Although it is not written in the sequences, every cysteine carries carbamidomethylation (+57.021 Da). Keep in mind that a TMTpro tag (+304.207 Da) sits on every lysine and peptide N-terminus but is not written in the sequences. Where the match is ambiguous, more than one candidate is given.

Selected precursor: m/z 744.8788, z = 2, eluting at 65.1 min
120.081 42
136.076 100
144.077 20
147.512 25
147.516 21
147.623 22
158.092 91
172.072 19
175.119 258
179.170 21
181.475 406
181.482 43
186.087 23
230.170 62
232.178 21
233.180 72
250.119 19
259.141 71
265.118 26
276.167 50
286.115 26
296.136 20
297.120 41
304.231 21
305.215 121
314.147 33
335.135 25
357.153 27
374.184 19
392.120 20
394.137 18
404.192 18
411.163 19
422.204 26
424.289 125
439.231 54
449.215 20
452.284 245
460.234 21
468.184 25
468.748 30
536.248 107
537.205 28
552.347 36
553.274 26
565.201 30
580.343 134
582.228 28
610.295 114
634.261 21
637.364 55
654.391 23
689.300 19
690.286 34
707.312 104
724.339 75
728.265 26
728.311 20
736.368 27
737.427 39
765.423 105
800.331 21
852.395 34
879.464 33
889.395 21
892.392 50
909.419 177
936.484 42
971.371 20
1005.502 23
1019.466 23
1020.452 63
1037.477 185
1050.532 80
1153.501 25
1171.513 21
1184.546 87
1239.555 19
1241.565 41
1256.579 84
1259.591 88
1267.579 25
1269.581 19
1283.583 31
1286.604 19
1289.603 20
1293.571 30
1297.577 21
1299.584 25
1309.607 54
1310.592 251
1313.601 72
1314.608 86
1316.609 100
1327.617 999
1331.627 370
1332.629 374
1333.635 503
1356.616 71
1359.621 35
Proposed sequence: FQGQNGNYTR (99%)
PTMs: only the fixed ones
Formula: C58[13C]7H98N18[15N]2O20
Calculated mass: 1487.7442 Da
Precursor error: -0.8 ppm
Matched intensity: 37%
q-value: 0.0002
Protein: Large ribosomal subunit protein bL17m (Mrpl17, Q9D8P4)
Protein's organism: Mus musculus
Measured neutral mass: 1487.743 Da
Stretches of unproven order: none
Marked peaks:
120.081,imm F
136.076,imm Y
158.092,y1-NH3+
175.119,y1+
259.141,y2-NH3+
276.167,y2+
286.115,internal NGN
305.215,cleaved tag
314.147,internal QGQ
335.135,internal GNY
357.153,internal GQNG
422.204,y3-NH3+
424.289,a1+
439.231,y3+
452.284,b1+
536.248,y4-NH3+
552.347,a2+
553.274,y4+
580.343,b2+
610.295,y5+
637.364,b3+
707.312,y6-NH3+
724.339,y6+
736.368,prec-NH3++
737.427,a4+
765.423,b4+
852.395,y7+
879.464,b5+
892.392,y8-NH3+
909.419,y8+
936.484,b6+
1019.466,y9-H2O+
1020.452,y9-NH3+
1037.477,y9+
1050.532,b7+

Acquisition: Organisms in this study: Homo sapiens and Mus musculus. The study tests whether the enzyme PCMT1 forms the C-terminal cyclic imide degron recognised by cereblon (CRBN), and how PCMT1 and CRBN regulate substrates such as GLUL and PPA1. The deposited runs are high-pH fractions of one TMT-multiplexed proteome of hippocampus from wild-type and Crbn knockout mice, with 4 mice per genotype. Conditions of this sample: run type: fraction series; material: hippocampus; tmt channels: wild type and Crbn knockout mice (4 each); fraction: 10. Cleavage enzyme: trypsin. Mass spectrometer: Orbitrap Eclipse. Fragmentation method: HCD.